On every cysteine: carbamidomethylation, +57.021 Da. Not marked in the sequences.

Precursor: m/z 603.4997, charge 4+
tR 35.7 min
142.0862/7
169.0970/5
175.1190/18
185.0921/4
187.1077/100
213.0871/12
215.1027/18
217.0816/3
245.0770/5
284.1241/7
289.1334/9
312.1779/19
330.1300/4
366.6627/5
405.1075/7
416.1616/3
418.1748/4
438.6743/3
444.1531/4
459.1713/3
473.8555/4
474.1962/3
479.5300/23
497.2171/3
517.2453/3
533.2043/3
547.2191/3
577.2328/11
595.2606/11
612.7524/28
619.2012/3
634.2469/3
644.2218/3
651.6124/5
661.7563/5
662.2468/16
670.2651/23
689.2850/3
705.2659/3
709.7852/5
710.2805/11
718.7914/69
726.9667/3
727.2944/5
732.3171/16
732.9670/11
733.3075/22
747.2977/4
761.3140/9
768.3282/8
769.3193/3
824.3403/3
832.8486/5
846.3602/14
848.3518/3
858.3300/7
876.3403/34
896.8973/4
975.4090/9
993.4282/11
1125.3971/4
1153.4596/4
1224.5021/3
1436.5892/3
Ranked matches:
1. DVDECKEVPDACFNHN[Ammonia-loss]GEHR (confidence 70%)
Peak assignments: y1 175.12; int(PD-CO) 185.09; a2 187.11; int(PD) 213.09; b2 215.10; int(DE-CO) 217.08; int(DE) 245.08; int(PDA) 284.12; int(CK) 289.13; y2 312.18; b3 330.13; y6 2+ 366.66; int(DEC) 405.11; int(ECK) 418.17; b7 2+ 438.67; int(PDAC) 444.15; b4 459.17; y12 3+ 479.53; y8 2+ 497.22; int(CKEV) 517.25; int(DECK) 533.20; int(ECKE) 547.22; y9 2+ 577.23; y5 595.26; y10 2+ 612.75; b5 619.20; y16 3+ 651.61; y11-NH3 2+ 661.76; y11 2+ 670.27; int(PDACFN) 705.27; b12 2+ 709.79; y12-NH3 2+ 710.28; y12 2+ 718.79; y6 732.32; y18 3+ 732.97; y18 3+ isotope 733.31; b6 747.30; y13 2+ 768.33; y14-NH3 2+ 824.34; y14 2+ 832.85; y7 846.36; a7 848.35; b7-H2O 858.33; b7 876.34; y15 2+ 896.90; b8 975.41; y8 993.43; y9 1153.46; y10 1224.50; y12 1436.59

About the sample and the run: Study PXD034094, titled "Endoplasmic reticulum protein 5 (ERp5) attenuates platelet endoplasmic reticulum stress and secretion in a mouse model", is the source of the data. Source species: Mus musculus. Recorded for this sample: genotype: wild type; material: platelet releasate; treatment: thrombin 0.5 U/ml; time: 5 min; sex: male. Digestion: trypsin. The mass spectrometer used was Q Exactive HF, with HCD as the fragmentation method.